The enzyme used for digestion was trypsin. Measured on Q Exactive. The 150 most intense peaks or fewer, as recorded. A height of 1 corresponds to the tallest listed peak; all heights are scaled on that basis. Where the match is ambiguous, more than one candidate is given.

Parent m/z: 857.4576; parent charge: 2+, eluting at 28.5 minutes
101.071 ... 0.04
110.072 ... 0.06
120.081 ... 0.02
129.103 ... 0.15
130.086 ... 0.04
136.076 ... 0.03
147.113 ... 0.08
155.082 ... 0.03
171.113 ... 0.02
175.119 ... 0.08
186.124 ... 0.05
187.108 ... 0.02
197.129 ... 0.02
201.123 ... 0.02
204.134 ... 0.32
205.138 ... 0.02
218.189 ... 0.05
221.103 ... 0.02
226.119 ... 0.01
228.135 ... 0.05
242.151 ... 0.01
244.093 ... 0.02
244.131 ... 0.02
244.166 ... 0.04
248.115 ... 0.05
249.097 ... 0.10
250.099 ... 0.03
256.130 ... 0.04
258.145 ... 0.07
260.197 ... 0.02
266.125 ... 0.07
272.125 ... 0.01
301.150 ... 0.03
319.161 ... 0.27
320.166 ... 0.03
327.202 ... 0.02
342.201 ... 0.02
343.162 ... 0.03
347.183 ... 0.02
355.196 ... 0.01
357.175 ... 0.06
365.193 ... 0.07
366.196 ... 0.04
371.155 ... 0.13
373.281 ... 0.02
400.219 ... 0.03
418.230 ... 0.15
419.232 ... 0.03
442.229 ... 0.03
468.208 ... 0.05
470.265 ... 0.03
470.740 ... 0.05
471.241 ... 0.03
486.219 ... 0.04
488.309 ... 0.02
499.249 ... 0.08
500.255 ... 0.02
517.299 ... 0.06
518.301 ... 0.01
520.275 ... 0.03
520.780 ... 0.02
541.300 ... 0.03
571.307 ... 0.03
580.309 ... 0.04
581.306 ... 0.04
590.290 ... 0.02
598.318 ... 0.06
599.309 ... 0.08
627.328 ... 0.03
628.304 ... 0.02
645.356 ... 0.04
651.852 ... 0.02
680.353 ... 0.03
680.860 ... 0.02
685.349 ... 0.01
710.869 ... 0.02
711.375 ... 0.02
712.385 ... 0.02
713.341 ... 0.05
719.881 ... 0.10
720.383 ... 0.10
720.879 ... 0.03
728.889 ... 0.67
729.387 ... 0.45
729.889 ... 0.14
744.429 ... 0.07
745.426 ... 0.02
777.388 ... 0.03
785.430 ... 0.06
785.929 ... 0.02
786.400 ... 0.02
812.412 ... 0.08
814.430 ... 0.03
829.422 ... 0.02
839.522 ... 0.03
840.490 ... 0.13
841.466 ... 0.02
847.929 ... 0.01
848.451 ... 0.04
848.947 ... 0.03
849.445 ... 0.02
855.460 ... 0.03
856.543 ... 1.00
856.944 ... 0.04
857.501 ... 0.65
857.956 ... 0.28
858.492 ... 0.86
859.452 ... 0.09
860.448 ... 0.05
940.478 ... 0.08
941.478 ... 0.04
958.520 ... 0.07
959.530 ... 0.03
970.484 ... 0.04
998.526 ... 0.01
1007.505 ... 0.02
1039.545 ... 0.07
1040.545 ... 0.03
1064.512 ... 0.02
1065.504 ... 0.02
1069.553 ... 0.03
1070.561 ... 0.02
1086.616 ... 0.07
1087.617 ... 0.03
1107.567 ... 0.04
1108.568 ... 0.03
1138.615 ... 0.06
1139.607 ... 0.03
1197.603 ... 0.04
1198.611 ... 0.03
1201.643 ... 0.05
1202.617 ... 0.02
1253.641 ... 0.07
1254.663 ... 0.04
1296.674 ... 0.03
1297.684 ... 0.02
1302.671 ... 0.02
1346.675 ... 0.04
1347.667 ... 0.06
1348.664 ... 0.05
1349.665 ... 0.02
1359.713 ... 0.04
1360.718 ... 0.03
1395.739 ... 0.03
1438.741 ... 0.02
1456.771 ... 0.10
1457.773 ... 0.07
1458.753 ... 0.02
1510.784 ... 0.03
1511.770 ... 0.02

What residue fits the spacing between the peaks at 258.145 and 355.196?
Gap of 97.051 observed, consistent with residue mass 97.053 for proline (P).

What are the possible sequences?
SGLPGTDKVDVQVVDGK
How sure: almost certain

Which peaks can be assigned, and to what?
  101.071 imm Q
  129.103 y1-H2O
  130.086 y1-NH3
  147.113 y1
  155.082 int. PG
  171.113 int. GL
  186.124 y2-H2O
  187.108 y2-NH3
  204.134 y2
  205.138 y2 isotope
  228.135 int. VQ
  244.131 int. DK
  256.130 int. PGT
  258.145 b3
  272.125 int. VDG
  301.150 y3-H2O
  319.161 y3
  320.166 y3 isotope
  327.202 a4
  343.162 int. DVQ
  355.196 b4
  371.155 int. PGTD
  400.219 y4-H2O
  418.230 y4
  419.232 y4 isotope
  442.229 int. VDVQ
  499.249 int. PGTDK
  500.255 int. PGTDK isotope
  517.299 y5
  518.301 y5 isotope
  598.318 int. PGTDKV
  599.309 b12^2
  645.356 y6
  651.852 y12^2
  680.353 y13^2
  680.860 y13^2 isotope
  719.881 y14-H2O^2
  720.383 y14-NH3^2
  720.879 y14-NH3^2 isotope
  728.889 y14^2
  729.387 y14^2 isotope
  729.889 y14^2 2nd isotope
  744.429 y7
  745.426 y7 isotope
  785.430 y15^2
  785.929 y15^2 isotope
  848.451 prec-H2O^2
  848.947 prec-H2O^2 isotope
  849.445 prec-H2O^2 2nd isotope
  855.460 b9
  859.452 y8
  860.448 y8 isotope
  958.520 y9
  959.530 y9 isotope
  970.484 b10
  1069.553 b11
  1070.561 b11 isotope
  1086.616 y10
  1087.617 y10 isotope
  1197.603 b12
  1198.611 b12 isotope
  1201.643 y11
  1296.674 b13
  1297.684 b13 isotope
  1359.713 y13
  1360.718 y13 isotope
  1395.739 b14
  1438.741 y14-H2O
  1456.771 y14
  1457.773 y14 isotope
  1510.784 b15

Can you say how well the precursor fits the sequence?
Taking 857.4545 as the calculated m/z, the error equals +3.6 ppm.

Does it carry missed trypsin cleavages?
1, after K8.

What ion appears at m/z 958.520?
Identity of m/z 958.520: y9 - the last 9 residues (VDVQVVDGK), charge 1+.

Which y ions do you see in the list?
y1, y2, y3, y4, y5, y6, y7, y8, y9, y10, y11, y12, y13, y14 and y15.